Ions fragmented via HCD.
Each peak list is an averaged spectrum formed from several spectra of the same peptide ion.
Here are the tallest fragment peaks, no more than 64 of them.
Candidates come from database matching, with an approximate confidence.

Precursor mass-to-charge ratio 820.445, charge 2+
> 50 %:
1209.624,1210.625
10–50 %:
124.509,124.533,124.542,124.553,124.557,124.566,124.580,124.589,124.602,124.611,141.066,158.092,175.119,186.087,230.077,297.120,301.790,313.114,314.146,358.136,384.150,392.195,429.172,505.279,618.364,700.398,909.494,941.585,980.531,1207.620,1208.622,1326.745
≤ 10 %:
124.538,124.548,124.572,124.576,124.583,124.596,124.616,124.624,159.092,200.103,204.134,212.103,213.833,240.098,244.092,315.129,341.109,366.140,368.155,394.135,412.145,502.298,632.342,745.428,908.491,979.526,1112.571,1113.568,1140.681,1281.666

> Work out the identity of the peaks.
158.092 = a2, 186.087 = b2, 204.134 = y2, 297.120 = b3-NH3, 314.146 = b3, 392.195 = y4, 505.279 = y5, 618.364 = y6, 941.585 = y9, 1140.681 = y11, 1326.745 = y13

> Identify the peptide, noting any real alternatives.
#1 NAQGEAQPLLILGMGK, 99%

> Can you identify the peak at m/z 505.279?
The peak at m/z 505.279 is assigned to y5, which represents the last 5 residues (LGMGK), charge 1+.

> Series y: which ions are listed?
y2, y4, y5, y6, y9, y11 and y13.